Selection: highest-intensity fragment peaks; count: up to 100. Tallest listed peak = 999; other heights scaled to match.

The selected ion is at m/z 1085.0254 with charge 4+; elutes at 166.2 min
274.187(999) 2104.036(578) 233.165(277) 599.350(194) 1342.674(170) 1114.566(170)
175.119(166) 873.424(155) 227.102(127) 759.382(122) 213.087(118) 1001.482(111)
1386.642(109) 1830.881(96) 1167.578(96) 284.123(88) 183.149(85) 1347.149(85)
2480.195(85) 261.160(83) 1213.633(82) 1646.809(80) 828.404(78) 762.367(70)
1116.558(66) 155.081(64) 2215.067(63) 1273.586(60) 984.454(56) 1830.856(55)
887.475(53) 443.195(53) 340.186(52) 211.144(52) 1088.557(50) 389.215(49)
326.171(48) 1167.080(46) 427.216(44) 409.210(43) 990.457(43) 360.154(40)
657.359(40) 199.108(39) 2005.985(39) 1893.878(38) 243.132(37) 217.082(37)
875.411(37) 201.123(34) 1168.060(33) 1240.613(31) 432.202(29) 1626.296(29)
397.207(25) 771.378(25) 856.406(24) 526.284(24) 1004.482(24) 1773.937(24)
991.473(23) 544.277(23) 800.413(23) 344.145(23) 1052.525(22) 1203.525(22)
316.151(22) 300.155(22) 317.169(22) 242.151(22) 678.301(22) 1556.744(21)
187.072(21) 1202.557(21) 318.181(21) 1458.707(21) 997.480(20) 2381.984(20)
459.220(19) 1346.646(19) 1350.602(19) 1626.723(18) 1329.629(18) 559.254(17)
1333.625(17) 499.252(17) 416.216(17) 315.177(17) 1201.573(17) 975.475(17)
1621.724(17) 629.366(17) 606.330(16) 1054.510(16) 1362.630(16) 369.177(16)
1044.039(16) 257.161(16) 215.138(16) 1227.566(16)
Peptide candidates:
- FLGPEIFFHPEFANPDFMESISEVVDEVIQNC(cam)PIDVR	fairly confident
Modifications: carbamidomethylation on C32
Molecular formula: C198H290N46O60S2
Calculated mass: 4336.0497 Da
Precursor error: +5.3 ppm
Intensity explained: 60%
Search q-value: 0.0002
Observed mass: 4336.072 Da
Residues whose order the peaks leave open: F1-L2, P4-E5, F7-H9, P10-N14, P15-D26, P33-I34
Peak assignments:
- 155.081: int GP
- 175.119: y1
- 183.149: int PI-28
- 199.108: int PE-28
- 201.123: int SI
- 211.144: int PI
- 213.087: int PD
- 215.138: int EI-28
- 217.082: int ES
- 227.102: int PE
- 233.165: a2
- 242.151: int IQ
- 243.132: int EI
- 257.161: y2-17
- 261.160: b2
- 274.187: y2
- 284.123: int GPE
- 316.151: int SEV
- 318.181: b3
- 326.171: int PID
- 340.186: int PEI
- 344.145: int VDE
- 360.154: int PDF
- 389.215: y3
- 397.207: int LGPE
- 432.202: int FFH
- 544.277: b5
- 559.254: int PEFAN
- 599.350: y5
- 629.366: a6
- 657.359: b6
- 759.382: y6
- 771.378: int PEIFFH
- 856.406: y7-17
- 873.424: y7
- 984.454: y8-17
- 1001.482: y8
- 1088.557: b9
- 1114.566: y9
- 1213.633: y10
- 1227.566: y31(3+)
- 1342.674: y11
- 1646.809: b14

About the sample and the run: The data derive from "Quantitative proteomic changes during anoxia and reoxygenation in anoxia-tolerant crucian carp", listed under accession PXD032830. Experimental condition: organism: Carassius carassius. Protein cleavage by trypsin. Instrument | Q Exactive.